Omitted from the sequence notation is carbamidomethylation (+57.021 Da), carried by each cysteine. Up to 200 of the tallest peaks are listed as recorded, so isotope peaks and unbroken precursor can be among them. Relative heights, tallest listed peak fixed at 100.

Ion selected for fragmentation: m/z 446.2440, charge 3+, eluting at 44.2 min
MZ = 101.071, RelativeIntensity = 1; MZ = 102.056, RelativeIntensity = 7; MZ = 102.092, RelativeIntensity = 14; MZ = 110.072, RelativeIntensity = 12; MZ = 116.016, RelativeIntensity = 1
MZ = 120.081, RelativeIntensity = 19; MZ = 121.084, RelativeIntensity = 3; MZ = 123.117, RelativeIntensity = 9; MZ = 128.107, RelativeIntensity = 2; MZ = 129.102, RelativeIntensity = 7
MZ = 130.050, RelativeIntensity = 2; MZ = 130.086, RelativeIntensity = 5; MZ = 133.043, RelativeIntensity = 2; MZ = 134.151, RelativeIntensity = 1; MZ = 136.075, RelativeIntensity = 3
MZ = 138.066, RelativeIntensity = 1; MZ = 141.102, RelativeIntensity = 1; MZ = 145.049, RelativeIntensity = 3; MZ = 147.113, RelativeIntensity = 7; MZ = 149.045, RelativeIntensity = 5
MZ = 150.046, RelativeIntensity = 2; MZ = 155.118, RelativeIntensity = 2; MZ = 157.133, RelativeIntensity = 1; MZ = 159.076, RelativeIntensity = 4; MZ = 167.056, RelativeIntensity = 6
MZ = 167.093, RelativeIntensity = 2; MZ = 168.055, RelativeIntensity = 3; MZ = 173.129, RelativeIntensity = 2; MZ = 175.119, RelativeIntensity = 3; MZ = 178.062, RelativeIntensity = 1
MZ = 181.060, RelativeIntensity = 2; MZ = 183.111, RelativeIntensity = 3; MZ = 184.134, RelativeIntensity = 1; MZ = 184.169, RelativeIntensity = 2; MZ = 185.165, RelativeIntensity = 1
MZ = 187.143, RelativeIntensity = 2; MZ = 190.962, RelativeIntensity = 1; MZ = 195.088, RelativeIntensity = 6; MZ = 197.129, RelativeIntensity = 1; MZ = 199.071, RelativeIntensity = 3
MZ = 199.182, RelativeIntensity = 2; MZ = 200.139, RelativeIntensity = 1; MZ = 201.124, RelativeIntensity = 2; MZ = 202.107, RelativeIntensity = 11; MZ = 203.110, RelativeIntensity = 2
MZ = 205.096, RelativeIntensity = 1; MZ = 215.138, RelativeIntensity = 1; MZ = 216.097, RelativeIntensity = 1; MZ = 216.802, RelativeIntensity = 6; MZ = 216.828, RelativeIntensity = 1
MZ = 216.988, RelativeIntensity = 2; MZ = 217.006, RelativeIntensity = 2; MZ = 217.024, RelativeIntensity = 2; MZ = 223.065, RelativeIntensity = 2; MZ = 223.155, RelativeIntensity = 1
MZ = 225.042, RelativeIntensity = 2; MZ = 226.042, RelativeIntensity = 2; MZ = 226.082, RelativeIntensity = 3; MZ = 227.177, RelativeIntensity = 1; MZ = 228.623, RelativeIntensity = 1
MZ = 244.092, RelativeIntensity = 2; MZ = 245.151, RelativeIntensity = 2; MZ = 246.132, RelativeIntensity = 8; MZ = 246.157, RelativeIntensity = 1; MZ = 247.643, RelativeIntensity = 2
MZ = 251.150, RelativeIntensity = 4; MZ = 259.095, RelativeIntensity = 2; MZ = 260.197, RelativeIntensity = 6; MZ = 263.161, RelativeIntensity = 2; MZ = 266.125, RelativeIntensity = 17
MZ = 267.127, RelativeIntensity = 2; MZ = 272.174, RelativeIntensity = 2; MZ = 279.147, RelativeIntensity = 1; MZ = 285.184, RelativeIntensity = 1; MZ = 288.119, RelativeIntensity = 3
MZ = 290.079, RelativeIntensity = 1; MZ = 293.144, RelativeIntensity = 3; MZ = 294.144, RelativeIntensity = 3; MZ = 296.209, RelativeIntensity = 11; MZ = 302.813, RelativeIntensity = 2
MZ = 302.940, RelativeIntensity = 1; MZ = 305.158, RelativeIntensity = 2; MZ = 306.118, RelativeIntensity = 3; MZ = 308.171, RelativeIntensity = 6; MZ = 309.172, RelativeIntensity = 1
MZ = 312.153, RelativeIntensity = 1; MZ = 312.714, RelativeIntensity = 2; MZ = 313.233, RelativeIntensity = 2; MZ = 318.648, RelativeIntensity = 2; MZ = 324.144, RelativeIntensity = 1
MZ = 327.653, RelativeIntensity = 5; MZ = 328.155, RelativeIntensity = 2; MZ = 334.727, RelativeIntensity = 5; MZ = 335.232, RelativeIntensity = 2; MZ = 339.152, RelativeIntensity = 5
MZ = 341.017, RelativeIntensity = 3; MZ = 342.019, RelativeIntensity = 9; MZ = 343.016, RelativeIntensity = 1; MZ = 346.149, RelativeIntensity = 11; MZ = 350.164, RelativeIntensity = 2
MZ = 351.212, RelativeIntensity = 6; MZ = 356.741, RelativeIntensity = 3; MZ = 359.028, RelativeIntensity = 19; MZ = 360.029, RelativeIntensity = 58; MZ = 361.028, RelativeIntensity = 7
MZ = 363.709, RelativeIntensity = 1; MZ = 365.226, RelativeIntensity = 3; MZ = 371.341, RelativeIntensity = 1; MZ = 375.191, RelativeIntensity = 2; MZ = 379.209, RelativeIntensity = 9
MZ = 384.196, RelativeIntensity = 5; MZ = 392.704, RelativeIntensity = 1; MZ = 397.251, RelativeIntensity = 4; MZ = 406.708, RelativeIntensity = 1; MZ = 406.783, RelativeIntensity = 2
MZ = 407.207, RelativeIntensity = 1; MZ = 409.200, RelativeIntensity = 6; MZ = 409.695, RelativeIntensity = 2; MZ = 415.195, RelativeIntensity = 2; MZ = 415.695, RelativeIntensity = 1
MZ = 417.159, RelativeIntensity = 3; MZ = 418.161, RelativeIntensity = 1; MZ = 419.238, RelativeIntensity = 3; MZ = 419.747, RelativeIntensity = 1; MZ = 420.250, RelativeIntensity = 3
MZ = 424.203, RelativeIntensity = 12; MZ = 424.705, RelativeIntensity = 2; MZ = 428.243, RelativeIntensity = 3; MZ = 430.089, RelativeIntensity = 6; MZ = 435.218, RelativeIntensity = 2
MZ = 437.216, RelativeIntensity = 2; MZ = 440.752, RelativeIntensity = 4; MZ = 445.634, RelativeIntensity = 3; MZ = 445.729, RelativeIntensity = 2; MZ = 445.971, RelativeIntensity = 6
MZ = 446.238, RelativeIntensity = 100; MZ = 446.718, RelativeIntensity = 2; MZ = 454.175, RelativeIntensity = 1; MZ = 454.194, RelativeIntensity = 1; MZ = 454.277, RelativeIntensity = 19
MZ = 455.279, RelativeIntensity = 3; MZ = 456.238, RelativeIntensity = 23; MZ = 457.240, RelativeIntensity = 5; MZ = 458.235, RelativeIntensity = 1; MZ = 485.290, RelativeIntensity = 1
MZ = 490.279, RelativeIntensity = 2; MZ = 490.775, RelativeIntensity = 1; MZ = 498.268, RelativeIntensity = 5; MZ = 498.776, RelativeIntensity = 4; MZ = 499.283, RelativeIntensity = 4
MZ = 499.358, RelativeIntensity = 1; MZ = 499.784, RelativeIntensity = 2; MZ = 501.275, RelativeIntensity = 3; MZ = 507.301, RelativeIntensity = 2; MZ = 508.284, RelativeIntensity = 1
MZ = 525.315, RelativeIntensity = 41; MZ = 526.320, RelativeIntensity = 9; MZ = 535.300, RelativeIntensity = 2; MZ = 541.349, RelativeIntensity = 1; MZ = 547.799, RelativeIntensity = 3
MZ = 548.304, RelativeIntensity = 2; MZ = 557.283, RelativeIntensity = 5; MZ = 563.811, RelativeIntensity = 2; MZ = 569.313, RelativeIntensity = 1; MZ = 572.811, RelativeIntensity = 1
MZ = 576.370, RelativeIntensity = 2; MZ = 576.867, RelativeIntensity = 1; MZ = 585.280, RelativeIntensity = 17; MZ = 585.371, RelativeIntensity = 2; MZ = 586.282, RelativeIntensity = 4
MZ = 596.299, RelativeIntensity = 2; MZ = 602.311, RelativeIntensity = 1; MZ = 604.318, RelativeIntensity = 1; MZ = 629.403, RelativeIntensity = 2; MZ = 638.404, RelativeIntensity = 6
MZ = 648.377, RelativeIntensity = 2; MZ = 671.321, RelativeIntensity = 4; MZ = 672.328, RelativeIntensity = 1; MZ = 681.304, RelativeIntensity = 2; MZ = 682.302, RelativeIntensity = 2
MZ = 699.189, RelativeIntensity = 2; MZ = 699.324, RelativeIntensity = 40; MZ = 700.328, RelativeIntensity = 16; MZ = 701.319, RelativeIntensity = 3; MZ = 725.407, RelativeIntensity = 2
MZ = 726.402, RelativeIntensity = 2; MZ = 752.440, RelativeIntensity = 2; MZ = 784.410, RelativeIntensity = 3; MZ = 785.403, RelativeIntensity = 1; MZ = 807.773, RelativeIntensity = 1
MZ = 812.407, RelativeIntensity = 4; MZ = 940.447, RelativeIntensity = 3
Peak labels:
| m/z | ion |
|---|---|
| 147.113 | y1 +K |
| 260.197 | y2 +L |
| 397.251 | y3 +H |
| 454.277 | y4 +G |
| 525.315 | y5 +A |
| 263.161 | y5^2+ |
| 638.404 | y6 +I |
| 752.440 | y7 +N |
| 296.209 | b2 +[Delta:H(2)C(2)]-RL |
| 456.238 | b3 +C |
| 228.623 | b3^2+ |
| 585.280 | b4 +E |
| 293.144 | b4^2+ |
| 699.324 | b5 +N |
| 350.164 | b5^2+ |
| 812.407 | b6 +I |
| 406.708 | b6^2+ |
| 129.102 | y1-H2O |
| 130.086 | y1-NH3 |
| 508.284 | y5-NH3 |
| 681.304 | b5-H2O |
| 682.302 | b5-NH3 |
| 428.243 | a3 |
| 557.283 | a4 |
| 784.410 | a6 |
| 266.125 | int. AGH |
| 308.171 | int. GHL |
| 379.209 | int. IAGH |
| 102.056 | E immonium |
| 110.072 | H immonium |
| 133.043 | C(cam) immonium |
| 267.127 | int. AGH isotope |
| 309.172 | int. GHL isotope |
| 407.207 | b6^2+ isotope |
| 455.279 | y4 isotope |
| 457.240 | b3 isotope |
| 526.320 | y5 isotope |
| 586.282 | b4 isotope |
| 700.328 | b5 isotope |
Proposed peptide: [Delta:H(2)C(2)]-RLCENIAGHLK, 85%
Theoretical neutral mass: 1335.7081 Da | Share of listed intensity explained: 34%

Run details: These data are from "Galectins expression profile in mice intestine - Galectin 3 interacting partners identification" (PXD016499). The sample was obtained from Mus musculus. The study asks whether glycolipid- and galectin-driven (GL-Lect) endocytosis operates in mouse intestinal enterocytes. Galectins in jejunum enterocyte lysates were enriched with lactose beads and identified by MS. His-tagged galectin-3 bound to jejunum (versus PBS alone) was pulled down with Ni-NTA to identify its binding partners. The sample: strain: C57BL/6; material: jejunum enterocytes. Proteins were digested with trypsin. Fragmentation type: HCD.